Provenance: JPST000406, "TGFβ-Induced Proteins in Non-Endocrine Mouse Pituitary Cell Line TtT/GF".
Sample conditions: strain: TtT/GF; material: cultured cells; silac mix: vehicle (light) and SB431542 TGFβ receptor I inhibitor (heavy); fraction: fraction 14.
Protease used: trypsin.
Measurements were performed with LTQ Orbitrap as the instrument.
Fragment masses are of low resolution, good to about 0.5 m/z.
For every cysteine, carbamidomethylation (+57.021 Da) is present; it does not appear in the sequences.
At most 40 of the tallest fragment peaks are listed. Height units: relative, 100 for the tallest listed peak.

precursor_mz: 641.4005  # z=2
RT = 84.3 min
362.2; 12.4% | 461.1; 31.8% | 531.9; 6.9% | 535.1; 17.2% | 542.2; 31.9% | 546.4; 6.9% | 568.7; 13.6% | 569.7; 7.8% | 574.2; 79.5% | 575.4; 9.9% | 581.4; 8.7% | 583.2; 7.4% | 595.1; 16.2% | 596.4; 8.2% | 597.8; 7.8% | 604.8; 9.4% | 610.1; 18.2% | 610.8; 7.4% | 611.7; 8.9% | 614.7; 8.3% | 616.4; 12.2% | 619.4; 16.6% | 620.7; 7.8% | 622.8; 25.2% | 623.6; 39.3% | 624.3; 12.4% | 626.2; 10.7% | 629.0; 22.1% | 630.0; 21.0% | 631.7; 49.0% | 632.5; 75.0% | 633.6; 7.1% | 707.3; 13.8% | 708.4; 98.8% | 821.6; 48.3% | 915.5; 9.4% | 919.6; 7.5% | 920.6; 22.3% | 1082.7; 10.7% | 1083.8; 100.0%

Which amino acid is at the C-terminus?
Lysine, written K.

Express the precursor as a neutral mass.
Applying (m/z − 1.00728) × 2 yields 1280.786 Da.

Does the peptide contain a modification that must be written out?
Yep: a heavy SILAC label on K11.

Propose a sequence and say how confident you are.
VVYVLPMLTIK(+6)
Probability correct: 99%

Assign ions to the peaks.
362.2 (b3); 461.1 (y8²⁺); 542.2 (y9²⁺); 546.4 (a5); 574.2 (b5); 575.4 (b5 isotope); 632.5 (precursor-H2O²⁺); 708.4 (y6); 821.6 (y7); 915.5 (b8); 920.6 (y8); 1083.8 (y9)